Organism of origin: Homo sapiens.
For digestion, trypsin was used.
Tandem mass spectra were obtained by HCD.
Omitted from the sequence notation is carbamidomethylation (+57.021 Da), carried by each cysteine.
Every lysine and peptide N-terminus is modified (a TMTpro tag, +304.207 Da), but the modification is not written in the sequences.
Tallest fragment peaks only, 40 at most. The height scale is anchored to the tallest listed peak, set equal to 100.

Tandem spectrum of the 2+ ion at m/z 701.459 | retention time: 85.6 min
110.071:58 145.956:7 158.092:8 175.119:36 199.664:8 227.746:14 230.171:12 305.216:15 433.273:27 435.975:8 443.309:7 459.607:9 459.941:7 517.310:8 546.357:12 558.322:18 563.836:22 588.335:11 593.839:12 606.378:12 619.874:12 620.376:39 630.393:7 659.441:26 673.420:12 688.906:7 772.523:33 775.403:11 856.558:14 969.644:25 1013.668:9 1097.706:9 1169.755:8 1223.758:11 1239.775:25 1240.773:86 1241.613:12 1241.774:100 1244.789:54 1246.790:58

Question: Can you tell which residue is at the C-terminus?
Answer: Arginine (R).

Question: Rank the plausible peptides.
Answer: QLLLIAGLTR, 99%

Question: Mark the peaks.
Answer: y1 = 175.119; b4 = 772.523; b1 = 433.273; b3 = 659.441; y9 = 969.644; intact tag = 305.216; y8 = 856.558; b2 = 546.357; b7 = 1013.668; y5 = 517.310; y1-NH3 = 158.092; y6 = 630.393

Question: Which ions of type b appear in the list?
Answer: b1, b2, b3, b4 and b7.

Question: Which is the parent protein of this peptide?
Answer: Cell division cycle protein 23 homolog (CDC23, Q9UJX2), residues 35 to 44.

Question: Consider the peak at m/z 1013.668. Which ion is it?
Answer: It is b7 at m/z 1013.668: the first 7 residues (QLLLIAG), charge 1+.